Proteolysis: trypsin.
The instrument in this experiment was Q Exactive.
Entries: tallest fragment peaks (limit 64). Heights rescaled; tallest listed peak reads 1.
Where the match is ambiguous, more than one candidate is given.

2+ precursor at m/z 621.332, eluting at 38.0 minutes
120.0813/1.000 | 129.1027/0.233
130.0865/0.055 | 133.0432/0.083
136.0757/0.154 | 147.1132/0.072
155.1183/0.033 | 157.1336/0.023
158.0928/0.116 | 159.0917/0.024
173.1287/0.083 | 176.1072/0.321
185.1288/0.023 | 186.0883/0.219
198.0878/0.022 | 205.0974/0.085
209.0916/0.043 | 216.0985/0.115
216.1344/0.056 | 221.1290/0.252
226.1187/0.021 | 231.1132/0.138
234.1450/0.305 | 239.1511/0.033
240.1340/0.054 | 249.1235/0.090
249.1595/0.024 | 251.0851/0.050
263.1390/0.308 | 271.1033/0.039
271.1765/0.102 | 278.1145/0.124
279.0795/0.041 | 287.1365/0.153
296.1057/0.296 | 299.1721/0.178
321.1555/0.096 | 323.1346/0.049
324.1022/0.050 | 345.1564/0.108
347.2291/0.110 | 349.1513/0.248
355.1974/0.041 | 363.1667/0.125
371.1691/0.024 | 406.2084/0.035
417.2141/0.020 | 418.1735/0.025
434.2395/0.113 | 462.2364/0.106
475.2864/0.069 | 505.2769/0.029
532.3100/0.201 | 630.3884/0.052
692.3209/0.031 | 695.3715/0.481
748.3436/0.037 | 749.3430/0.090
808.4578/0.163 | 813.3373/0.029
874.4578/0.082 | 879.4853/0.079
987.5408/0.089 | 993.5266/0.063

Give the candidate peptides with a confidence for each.
FTNAIYGGAISK
Estimated confidence: 99%
Could also be: -

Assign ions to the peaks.
147.1132 -> y1, 234.1450 -> y2, 347.2291 -> y3, 475.2864 -> y5, 532.3100 -> y6, 695.3715 -> y7, 808.4578 -> y8, 879.4853 -> y9, 249.1235 -> b2, 363.1667 -> b3, 129.1027 -> y1-H2O, 130.0865 -> y1-NH3, 216.1344 -> y2-H2O, 231.1132 -> b2-H2O, 345.1564 -> b3-H2O, 221.1290 -> a2, 157.1336 -> int AI-CO, 158.0928 -> int NA-CO, 185.1288 -> int AI, 186.0883 -> int NA, 198.0878 -> int TN-H2O, 216.0985 -> int TN, 278.1145 -> int YGG, 287.1365 -> int TNA, 299.1721 -> int NAI, 349.1513 -> int YGGA, 462.2364 -> int NAIY, 120.0813 -> imm. F, 136.0757 -> imm. Y

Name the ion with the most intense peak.
Ion imm. F is the peak at m/z 120.0813: the immonium ion of phenylalanine.